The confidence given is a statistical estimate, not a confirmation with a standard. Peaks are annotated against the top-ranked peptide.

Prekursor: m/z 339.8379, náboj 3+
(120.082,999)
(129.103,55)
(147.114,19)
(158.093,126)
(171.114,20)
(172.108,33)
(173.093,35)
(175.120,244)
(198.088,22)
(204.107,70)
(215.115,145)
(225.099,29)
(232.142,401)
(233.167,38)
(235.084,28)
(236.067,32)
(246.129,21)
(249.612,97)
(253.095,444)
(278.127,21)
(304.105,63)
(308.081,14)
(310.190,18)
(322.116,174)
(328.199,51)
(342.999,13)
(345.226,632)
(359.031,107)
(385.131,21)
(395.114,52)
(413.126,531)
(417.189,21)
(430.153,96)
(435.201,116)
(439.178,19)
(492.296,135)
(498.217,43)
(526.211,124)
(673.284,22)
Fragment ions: 175.120 y1+ +R; 232.142 y2+ +G; 345.226 y3+ +L; 492.296 y4+ +F; 253.095 b2+ +DH; 413.126 b3+ +C[Carbamidomethyl]; 526.211 b4+ +I; 673.284 b5+ +F; 158.093 y1-NH3+; 215.115 y2-NH3+; 328.199 y3-NH3+; 235.084 b2-H2O+; 395.114 b3-H2O+; 225.099 a2+; 385.131 a3+; 498.217 a4+; 171.114 int. LG; 120.082 imm. F
Peptide call: DHC[Carbamidomethyl]IFLGR
How sure: 99%
Modified residues: carbamidomethylation on C3 | Theoretical neutral mass: 1016.4862 Da | Precursor error: +5.6 ppm | Intensity explained: 79% | Backbone bonds with an ion: 6 of 7 | Stretches of unproven order: D1-H2

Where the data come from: The specimen is from Arabidopsis thaliana. Sample details: strain: Col-0; genotype: wild type; material: seedlings (cotyledons); treatment: lincomycin; time: 6 days after sowing; extract: soluble protein fraction. Proteins were subjected to digestion with trypsin. Acquisition was done on Q Exactive.